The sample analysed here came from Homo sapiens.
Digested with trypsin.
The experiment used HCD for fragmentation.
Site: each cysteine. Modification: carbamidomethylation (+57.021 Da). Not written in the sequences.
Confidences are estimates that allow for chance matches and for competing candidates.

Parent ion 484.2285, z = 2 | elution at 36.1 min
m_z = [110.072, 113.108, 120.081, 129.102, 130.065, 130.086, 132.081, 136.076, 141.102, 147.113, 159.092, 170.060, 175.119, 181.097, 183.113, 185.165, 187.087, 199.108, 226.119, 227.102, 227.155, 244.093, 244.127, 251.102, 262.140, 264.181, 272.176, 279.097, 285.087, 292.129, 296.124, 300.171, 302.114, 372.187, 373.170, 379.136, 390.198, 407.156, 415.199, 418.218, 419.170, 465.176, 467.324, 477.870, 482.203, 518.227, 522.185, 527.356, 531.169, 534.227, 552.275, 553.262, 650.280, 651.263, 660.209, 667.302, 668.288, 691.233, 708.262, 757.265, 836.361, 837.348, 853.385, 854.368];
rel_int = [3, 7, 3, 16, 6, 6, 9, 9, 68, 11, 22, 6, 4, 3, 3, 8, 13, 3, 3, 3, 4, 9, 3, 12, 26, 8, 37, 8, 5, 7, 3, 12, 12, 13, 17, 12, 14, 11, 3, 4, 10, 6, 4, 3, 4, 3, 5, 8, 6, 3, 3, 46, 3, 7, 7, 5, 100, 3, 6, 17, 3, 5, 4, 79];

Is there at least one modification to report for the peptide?
Yep: deamidation on N6.

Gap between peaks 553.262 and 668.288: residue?
The step is 115.026; aspartate (D) has residue mass 115.027 and matches it.

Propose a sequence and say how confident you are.
IWDYQN(deam)K
Posterior probability: 0.99
Runners-up: none close

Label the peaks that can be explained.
{"129.102": "y1-H2O+", "130.086": "y1-NH3+", "136.076": "imm(Y)", "147.113": "y1+", "159.092": "imm(W)", "244.093": "int. QN(deam)", "244.127": "y2-H2O+", "251.102": "int. DY-CO", "262.140": "y2+", "272.176": "a2+", "279.097": "int. DY", "292.129": "int. YQ", "300.171": "b2+", "302.114": "int. WD", "372.187": "y3-H2O+", "373.170": "y3-NH3+", "390.198": "y3+", "407.156": "int. DYQ", "415.199": "b3+", "419.170": "y6-NH3++", "465.176": "int. WDY", "522.185": "int. DYQN(deam)", "553.262": "y4+", "650.280": "y5-H2O+", "651.263": "y5-NH3+", "668.288": "y5+", "836.361": "y6-H2O+", "837.348": "y6-NH3+", "854.368": "y6+"}

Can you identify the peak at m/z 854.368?
m/z 854.368 is labelled y6+, which refers to the last 6 residues (WDYQNK), charge 1+.

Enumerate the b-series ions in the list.
b2 and b3.

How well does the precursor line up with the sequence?
Against the calculated m/z of 484.2296, the error is -2.3 ppm.

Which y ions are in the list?
y1, y2, y3, y4, y5 and y6.